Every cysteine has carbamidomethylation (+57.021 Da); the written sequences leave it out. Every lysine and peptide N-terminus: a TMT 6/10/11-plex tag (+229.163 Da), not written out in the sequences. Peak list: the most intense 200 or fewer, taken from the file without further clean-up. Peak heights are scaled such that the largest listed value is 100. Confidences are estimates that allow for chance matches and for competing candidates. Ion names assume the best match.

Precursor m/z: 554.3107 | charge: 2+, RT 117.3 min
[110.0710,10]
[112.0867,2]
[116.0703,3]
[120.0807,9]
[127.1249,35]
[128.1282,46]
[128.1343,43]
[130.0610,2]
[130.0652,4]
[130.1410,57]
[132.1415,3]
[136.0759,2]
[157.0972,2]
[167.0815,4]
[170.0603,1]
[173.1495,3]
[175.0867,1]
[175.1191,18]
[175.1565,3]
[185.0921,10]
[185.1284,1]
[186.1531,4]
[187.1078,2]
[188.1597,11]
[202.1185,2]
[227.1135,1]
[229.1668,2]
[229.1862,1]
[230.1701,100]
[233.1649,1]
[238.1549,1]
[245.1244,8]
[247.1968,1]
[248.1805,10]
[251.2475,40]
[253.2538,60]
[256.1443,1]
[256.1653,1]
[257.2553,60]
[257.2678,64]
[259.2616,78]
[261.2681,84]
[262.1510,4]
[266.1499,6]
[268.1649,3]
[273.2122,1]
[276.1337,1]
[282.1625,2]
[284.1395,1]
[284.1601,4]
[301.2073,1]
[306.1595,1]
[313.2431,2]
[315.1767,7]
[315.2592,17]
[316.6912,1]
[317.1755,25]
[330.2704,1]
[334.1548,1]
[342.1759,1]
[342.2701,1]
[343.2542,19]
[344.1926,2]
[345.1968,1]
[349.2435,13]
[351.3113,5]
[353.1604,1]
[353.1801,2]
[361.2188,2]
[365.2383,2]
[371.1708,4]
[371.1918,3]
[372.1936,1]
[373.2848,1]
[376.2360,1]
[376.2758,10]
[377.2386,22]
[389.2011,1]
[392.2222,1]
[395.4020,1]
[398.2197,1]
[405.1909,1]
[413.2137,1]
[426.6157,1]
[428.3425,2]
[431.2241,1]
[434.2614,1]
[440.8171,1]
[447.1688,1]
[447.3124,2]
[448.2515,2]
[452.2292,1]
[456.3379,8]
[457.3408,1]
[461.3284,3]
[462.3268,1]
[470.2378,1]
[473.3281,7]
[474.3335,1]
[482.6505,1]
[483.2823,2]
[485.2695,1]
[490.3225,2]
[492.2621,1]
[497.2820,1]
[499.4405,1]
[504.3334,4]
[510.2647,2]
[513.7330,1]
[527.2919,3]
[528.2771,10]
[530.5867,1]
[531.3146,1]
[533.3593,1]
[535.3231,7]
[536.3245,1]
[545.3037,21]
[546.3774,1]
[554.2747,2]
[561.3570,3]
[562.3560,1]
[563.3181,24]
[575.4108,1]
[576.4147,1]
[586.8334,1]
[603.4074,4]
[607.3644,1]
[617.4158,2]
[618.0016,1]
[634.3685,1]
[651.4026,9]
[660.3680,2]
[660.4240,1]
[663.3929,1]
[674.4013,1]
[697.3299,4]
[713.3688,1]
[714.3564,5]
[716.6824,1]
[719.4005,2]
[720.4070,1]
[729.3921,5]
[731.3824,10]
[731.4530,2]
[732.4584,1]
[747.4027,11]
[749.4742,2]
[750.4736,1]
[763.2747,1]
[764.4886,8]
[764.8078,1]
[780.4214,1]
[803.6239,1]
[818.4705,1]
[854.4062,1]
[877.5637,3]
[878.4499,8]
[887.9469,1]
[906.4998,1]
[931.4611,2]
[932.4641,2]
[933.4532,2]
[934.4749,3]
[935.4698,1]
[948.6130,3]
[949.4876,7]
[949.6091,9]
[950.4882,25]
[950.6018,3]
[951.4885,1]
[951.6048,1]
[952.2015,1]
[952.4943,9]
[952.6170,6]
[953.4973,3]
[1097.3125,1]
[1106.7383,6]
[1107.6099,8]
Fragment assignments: [(175.1191, "y1"), (262.1510, "y2"), (361.2188, "y3"), (448.2515, "y4"), (545.3037, "y5"), (731.3824, "y6"), (377.2386, "b1"), (563.3181, "b2"), (660.3680, "b3"), (747.4027, "b4"), (245.1244, "y2-NH3"), (344.1926, "y3-NH3"), (431.2241, "y4-NH3"), (527.2919, "y5-H2O"), (528.2771, "y5-NH3"), (713.3688, "y6-H2O"), (714.3564, "y6-NH3"), (729.3921, "b4-H2O"), (349.2435, "a1"), (535.3231, "a2"), (1107.6099, "precursor"), (112.0867, "imm. R-NH3"), (120.0807, "imm. F"), (230.1701, "whole tag"), (127.1249, "tag reporter"), (128.1282, "tag reporter"), (128.1343, "tag reporter"), (130.1410, "tag reporter"), (345.1968, "y3-NH3 M+1"), (536.3245, "a2 M+1")]
Suggested sequence: FWPSVSR (prob. 99%)
Mods: only the fixed ones
Chemical formula: C50[13C]4H79N12[15N]O12
Calculated mass: 1106.6076 Da
Bond coverage: 6 of 6
Measured neutral mass: 1106.607 Da
Residues the ladder does not order: none

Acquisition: The sample was sourced from Mytilus galloprovincialis. Sample conditions: material: oocytes; multiplexed conditions: seawater control, DMSO 1.5 M, ethylene glycol 1.5 M, each cryoprotectant with flash freezing or monitored slow freezing; fraction: 8. The peptides come from proteins digested with trypsin. The experiment used LTQ Orbitrap Elite as its mass spectrometer.